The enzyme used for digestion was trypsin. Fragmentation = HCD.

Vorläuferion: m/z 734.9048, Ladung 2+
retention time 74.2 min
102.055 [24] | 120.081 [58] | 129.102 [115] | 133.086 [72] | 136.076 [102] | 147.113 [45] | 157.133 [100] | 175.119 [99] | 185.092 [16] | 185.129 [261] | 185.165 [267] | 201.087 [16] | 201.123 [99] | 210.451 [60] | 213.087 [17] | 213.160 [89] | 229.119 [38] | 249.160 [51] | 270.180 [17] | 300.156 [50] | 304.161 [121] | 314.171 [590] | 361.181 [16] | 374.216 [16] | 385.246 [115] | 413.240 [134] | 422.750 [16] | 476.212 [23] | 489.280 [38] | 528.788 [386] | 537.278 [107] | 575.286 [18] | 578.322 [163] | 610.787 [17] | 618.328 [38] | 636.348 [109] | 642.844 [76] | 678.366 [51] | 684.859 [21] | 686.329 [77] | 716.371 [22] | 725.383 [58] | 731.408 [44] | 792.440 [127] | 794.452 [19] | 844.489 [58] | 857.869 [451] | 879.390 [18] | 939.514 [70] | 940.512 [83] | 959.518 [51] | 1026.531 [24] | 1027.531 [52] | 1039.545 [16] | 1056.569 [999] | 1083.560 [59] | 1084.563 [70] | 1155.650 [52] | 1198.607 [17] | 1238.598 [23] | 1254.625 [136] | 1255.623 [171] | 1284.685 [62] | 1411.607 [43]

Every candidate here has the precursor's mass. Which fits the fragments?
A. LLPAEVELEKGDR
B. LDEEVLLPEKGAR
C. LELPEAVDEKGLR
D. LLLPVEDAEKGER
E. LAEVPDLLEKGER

Answer: E

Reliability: 0.99
Ions assigned:
- 102.055: E immonium
- 157.133: a2
- 175.119: y1
- 185.092: int. PD-CO
- 185.129: b2
- 201.087: int. AE
- 201.123: int. EV-CO
- 213.087: int. PD
- 229.119: int. EV
- 300.156: int. AEV
- 304.161: y2
- 314.171: b3
- 361.181: y3
- 385.246: a4
- 413.240: b4
- 422.750: y7 2+
- 489.280: y4
- 528.788: y9 2+
- 578.322: y10 2+
- 618.328: y5
- 642.844: y11 2+
- 678.366: y12 2+
- 731.408: y6
- 844.489: y7
- 959.518: y8
- 1039.545: y9-NH3
- 1056.569: y9
- 1155.650: y10
- 1284.685: y11